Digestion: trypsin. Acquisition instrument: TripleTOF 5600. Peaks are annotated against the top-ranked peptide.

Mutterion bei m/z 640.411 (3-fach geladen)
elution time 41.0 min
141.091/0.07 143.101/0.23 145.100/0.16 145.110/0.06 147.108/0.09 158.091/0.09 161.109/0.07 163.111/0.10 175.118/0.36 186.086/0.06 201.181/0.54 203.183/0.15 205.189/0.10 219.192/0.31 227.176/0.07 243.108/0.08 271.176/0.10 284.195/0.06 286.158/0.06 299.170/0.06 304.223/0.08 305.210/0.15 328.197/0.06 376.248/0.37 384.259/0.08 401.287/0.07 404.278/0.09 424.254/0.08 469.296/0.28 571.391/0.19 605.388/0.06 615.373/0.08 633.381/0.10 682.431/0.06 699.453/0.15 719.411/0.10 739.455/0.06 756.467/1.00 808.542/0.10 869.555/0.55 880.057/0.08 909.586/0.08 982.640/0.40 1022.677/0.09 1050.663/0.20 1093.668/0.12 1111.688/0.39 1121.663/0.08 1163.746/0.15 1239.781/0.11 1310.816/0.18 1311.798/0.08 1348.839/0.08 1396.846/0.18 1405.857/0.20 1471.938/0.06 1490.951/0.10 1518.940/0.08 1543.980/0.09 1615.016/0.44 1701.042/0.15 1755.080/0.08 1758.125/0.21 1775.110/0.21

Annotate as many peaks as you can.
mz,ion
158.091,y1-NH3+
175.118,y1+
186.086,internal GQ
227.176,internal LL
243.108,internal GQG
271.176,y2-NH3+
284.195,internal LLG
299.170,internal LGQ
305.210,cleaved tag
376.248,b1+
384.259,y3-NH3+
401.287,y3+
469.296,b3++
571.391,y5+
682.431,y6-NH3+
699.453,y6+
739.455,y7-NH3+
756.467,y7+
808.542,b2+
869.555,y8+
909.586,a3+
982.640,y9+
1022.677,a4+
1050.663,b4+
1093.668,y10-H2O+
1111.688,y10+
1163.746,b5+
1348.839,b7+
1405.857,b8+
1490.951,a9+
1518.940,b9+
1543.980,y11+
1615.016,b10-NH3+

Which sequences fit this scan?
(+304.21)-AK(+304.21)ELLGQGLLLR
Match confidence: high